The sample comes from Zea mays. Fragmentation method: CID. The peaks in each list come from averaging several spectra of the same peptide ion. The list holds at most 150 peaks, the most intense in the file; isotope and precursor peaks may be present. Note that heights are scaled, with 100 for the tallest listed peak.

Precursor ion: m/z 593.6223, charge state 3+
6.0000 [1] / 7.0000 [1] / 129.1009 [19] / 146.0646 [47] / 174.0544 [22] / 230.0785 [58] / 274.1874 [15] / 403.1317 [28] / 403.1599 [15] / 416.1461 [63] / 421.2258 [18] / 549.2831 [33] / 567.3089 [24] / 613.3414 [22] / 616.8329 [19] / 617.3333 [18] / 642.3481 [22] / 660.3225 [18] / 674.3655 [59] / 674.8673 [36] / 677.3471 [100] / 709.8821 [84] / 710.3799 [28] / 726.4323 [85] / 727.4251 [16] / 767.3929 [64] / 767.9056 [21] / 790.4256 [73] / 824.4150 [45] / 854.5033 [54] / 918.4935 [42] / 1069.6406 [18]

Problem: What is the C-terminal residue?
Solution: The residue is arginine (R).

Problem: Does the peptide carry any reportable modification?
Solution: Yes. The peptide carries the following: oxidation on M13.

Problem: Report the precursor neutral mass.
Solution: Take the m/z, subtract 1.00728, multiply what remains by 3, and you get 1777.845 Da.

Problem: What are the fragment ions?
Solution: 274.1874 -> y2 +VR | 421.2258 -> y3 +M[Oxidation] | 549.2831 -> y4 +Q | 677.3471 -> y5 +Q | 790.4256 -> y6 +I | 918.4935 -> y7 +Q | 567.3089 -> y9²⁺ +SK | 616.8329 -> y10²⁺ +V | 674.3655 -> y11²⁺ +D | 709.8821 -> y12²⁺ +A | 767.3929 -> y13²⁺ +D | 824.4150 -> y14²⁺ +N | 613.3414 -> y5-CH4SO | 660.3225 -> y5-NH3 | 726.4323 -> y6-CH4SO | 230.0785 -> internal ND | 416.1461 -> internal NDAD | 617.3333 -> y10²⁺ isotope | 674.8673 -> y11²⁺ isotope | 710.3799 -> y12²⁺ isotope | 727.4251 -> y6-CH4SO isotope | 767.9056 -> y13²⁺ isotope

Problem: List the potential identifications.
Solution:
1. MNDADVSKQIQQM[Oxidation]VR [99%]

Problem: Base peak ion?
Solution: The ion y5 gives the peak at m/z 677.3471; it corresponds to the last 5 residues (QQMVR), charge 1+.